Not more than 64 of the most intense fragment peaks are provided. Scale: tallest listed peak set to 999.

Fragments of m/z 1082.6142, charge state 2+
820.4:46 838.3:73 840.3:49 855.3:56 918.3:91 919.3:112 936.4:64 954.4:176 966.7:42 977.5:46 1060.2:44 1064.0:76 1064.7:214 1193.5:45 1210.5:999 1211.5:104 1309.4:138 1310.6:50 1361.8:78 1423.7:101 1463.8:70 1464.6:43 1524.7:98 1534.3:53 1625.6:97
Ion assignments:
- b8-NH3, 838.3
- b8, 855.3
- b9-H2O, 936.4
- b9, 954.4
- y12-NH3, 1193.5
- y12, 1210.5
- y12 isotope, 1211.5
- y13, 1309.4
- y13 isotope, 1310.6
- y14, 1423.7
- y15, 1524.7
- y16, 1625.6
Proposed sequence: PQLSLTTNVPVDAVVAADIIK
Reliability: 90%
Lower-ranked matches: none
Molecular formula: C97H166N24O31 | Calculated mass: 2163.2151 Da | Error: -0.6 ppm | Matched intensity: 68% | Organism: Oryza sativa | Measured neutral mass: 2163.214 Da | Order taken from the database: P1-L5, P10-K21

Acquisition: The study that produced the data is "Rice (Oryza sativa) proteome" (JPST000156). Sample origin: Oryza sativa. Sample conditions: material: undifferentiated cultured cells; extract: tryptic digest. For digestion, trypsin was used. MS instrument: LTQ Orbitrap. MS2 resolution: low (0.5 m/z tolerance).